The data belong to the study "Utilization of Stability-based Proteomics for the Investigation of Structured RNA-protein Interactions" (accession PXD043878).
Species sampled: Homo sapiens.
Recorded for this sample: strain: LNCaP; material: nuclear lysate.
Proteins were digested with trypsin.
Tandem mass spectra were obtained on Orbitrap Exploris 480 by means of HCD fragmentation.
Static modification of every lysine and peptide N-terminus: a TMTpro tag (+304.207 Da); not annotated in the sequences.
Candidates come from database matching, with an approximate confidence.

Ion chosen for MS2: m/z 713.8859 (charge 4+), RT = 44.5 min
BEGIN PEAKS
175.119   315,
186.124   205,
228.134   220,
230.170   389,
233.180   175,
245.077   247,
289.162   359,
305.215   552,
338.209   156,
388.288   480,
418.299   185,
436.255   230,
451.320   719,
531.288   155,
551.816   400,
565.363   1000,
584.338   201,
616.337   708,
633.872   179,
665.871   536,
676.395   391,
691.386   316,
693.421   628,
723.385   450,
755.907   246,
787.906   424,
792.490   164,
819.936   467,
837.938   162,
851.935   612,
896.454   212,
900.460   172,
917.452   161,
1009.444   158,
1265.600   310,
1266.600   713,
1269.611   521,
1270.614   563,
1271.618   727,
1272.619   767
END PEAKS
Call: MSM[+15.9949]KEVDEQMLNVQNK
ID confidence: high, 90%
Alternatives: M[+15.9949]SMKEVDEQMLNVQNK [very low, 10%]
Too few site-determining ions to place the modification firmly.
Formula: C102[13C]21H209N25[15N]6O38S3; Error: +2.8 ppm; Bond coverage: 12 of 15; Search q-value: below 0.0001; Neutral mass: 2851.514 Da
Marked peaks (top candidate): 451.320 [y(1)], 565.363 [y(2)], 693.421 [y(3)], 792.490 [y(4)], 436.255 [b(1)], 551.816 [b(4)²⁺], 616.337 [b(5)²⁺], 665.871 [b(6)²⁺], 723.385 [b(7)²⁺], 787.906 [b(8)²⁺], 851.935 [b(9)²⁺], 917.452 [b(10)²⁺], 676.395 [y(3)-NH3], 228.134 [int(LN)], 245.077 [int(DE)], 305.215 [whole tag]